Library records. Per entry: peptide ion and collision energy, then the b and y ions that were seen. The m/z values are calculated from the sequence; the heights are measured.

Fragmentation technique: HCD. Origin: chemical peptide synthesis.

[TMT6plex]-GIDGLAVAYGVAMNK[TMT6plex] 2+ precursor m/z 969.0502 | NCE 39
515.303(100%) [b3]
756.445(73%) [b6]
685.408(45%) [b5]
855.514(45%) [b7]
692.396(38%) [y4]
490.319(36%) [y2]
926.551(34%) [b8]
376.276(33%) [y1]
572.324(30%) [b4]
848.486(28%) [y6]
1082.587(27%) [y8]
621.359(25%) [y3]
1011.549(25%) [y7]
287.192(24%) [b1]
400.276(20%) [b2]
1146.636(17%) [b10]
1422.798(15%) [y12]
1089.614(14%) [b9]
1181.655(13%) [y9]
1245.704(10%) [b11]
1252.692(9%) [y10]
1316.741(7%) [b12]
791.465(6%) [y5]
1447.782(3%) [b13]

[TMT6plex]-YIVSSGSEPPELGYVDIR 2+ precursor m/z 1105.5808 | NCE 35
288.203(100%) [y2]
1158.615(59%) [y10]
393.234(52%) [b1]
506.318(40%) [b2]
1052.546(32%) [b8]
605.386(26%) [b3]
175.119(19%) [y1]
1605.776(18%) [y15]
692.418(14%) [b4]
835.467(13%) [y7]
1704.844(12%) [y16]
923.504(11%) [b7]
1518.743(10%) [y14]
836.472(9%) [b6]
1431.711(8%) [y13]
1817.928(8%) [y17]
722.383(5%) [y6]
779.450(5%) [b5]
1061.563(5%) [y9]
1374.690(5%) [y12]
1375.694(4%) [b11]
1149.599(3%) [b9]
1287.658(3%) [y11]
1922.958(3%) [b16]
403.230(2%) [y3]
964.510(2%) [y8]
1488.778(2%) [b12]
502.298(1%) [y4]
579.811(1%) [y10^2+]
665.362(1%) [y5]

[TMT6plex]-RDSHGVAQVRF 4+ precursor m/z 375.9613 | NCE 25
391.709(100%) [b5^2+]
441.243(38%) [b6^2+]
421.256(25%) [y3]
620.352(21%) [y5]
476.762(19%) [b7^2+]
549.314(19%) [y4]
242.468(14%) [b4^3+]
261.475(14%) [b5^3+]
363.198(12%) [b4^2+]
322.187(7%) [y2]
294.498(6%) [b6^3+]
318.177(4%) [b7^3+]
540.791(4%) [b8^2+]
166.086(2%) [y1]
251.153(2%) [b2^2+]
310.679(2%) [y5^2+]
275.161(1%) [y4^2+]
294.669(1%) [b3^2+]
360.863(1%) [b8^3+]
445.920(1%) [b10^3+]
501.298(1%) [b2]

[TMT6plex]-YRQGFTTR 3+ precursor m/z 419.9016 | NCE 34
175.119(100%) [y1]
581.304(100%) [y5]
275.171(71%) [b2^2+]
542.293(71%) [b7^2+]
377.214(57%) [y3]
709.363(57%) [y6]
491.769(43%) [b6^2+]
524.283(43%) [y4]
276.167(29%) [y2]
441.245(29%) [b5^2+]
367.711(14%) [b4^2+]

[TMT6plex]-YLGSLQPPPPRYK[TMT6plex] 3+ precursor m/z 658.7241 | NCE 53
393.234(100%) [b1]
650.371(62%) [b4]
376.276(46%) [y1]
563.339(45%) [b3]
506.318(26%) [b2]
539.339(24%) [y2]
763.455(9%) [b5]
445.276(6%) [y5^2+]
889.546(6%) [y5]
1083.651(6%) [y7]
891.514(5%) [b6]
986.598(5%) [y6]
493.803(3%) [y6^2+]
792.493(3%) [y4]
718.417(2%) [b11^2+]

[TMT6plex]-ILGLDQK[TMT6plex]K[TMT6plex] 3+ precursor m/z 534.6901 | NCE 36
431.300(100%) [y3^2+]
630.408(55%) [y7^2+]
741.471(43%) [b5]
343.254(32%) [b1]
573.866(26%) [y6^2+]
456.338(14%) [b2]
376.276(12%) [y1]
513.360(8%) [b3]
488.813(7%) [y4^2+]
613.897(5%) [b7^2+]
626.444(5%) [b4]
367.270(4%) [y2^2+]
545.355(4%) [y5^2+]
869.529(3%) [b6]
976.619(3%) [y4]
1146.725(3%) [y6]
733.534(1%) [y2]
861.592(1%) [y3]

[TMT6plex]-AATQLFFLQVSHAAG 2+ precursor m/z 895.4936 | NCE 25
822.459(100%) [b13^2+]
857.978(79%) [b14^2+]
442.204(29%) [y5]
786.940(29%) [b12^2+]
355.172(28%) [y4]
861.503(20%) [b6]
1348.783(19%) [b10]
1249.714(15%) [b9]
1008.572(14%) [b7]
1121.656(14%) [b8]
541.273(12%) [y6]
714.435(12%) [b5]
1435.815(11%) [b11]
301.207(6%) [b1]
601.351(6%) [b4]
669.331(5%) [y7]
372.244(4%) [b2]
782.416(4%) [y8]
473.292(3%) [b3]
929.484(3%) [y9]
1076.552(3%) [y10]

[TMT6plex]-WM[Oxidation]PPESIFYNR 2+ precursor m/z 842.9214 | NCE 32
1122.558(100%) [y9]
416.250(96%) [b1]
563.285(55%) [b2]
799.410(30%) [y6]
175.119(29%) [y1]
561.783(14%) [y9^2+]
1025.505(14%) [y8]
1086.549(10%) [b7]
599.294(8%) [y4]
1269.593(8%) [y10]
452.225(7%) [y3]
1233.618(7%) [b8]
886.433(6%) [b5]
973.465(6%) [b6]
289.162(5%) [y2]
712.378(4%) [y5]
928.452(4%) [y7]
513.256(2%) [y8^2+]
1510.724(2%) [b10]

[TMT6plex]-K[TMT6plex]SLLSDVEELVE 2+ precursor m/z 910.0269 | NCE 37
551.847(100%) [b6^2+]
730.424(74%) [b9^2+]
665.903(67%) [b8^2+]
601.381(26%) [b7^2+]
786.966(8%) [b10^2+]
1102.687(7%) [b6]
247.129(6%) [y2]
148.060(4%) [y1]
900.628(3%) [b4]
1330.798(3%) [b8]
1459.841(3%) [b9]
674.460(2%) [b2]
1201.756(2%) [b7]
987.660(1%) [b5]

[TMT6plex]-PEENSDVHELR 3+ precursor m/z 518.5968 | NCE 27
327.190(100%) [y5^2+]
277.656(65%) [y4^2+]
901.410(65%) [b6]
554.305(61%) [y4]
417.246(35%) [y3]
288.203(26%) [y2]
585.308(22%) [b3]
633.794(22%) [b9^2+]
699.351(22%) [b4]
569.272(17%) [b8^2+]
653.373(17%) [y5]
1000.478(17%) [b7]
428.220(13%) [y7^2+]
456.266(13%) [b2]
485.241(13%) [y8^2+]
768.400(13%) [y6]
175.119(9%) [y1]
384.704(9%) [y6^2+]
855.432(4%) [y7]

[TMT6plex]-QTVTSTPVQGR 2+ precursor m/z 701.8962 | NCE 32
358.229(100%) [b1]
847.472(100%) [b6]
1045.564(100%) [y10]
845.448(67%) [y8]
459.276(33%) [b2]
556.320(33%) [y5]
558.345(33%) [b3]
944.516(33%) [y9]

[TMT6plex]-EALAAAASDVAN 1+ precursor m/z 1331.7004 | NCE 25
1128.610(100%) [b10]
1029.541(95%) [b9]
756.445(90%) [b6]
827.482(85%) [b7]
1199.647(84%) [b11]
685.408(75%) [b5]
614.371(57%) [b4]
543.334(39%) [b3]
914.514(33%) [b8]
430.250(16%) [b2]
359.213(14%) [b1]
647.299(3%) [y7]
718.337(3%) [y8]
789.374(3%) [y9]
902.458(2%) [y10]
973.495(2%) [y11]
505.225(1%) [y5]
576.262(1%) [y6]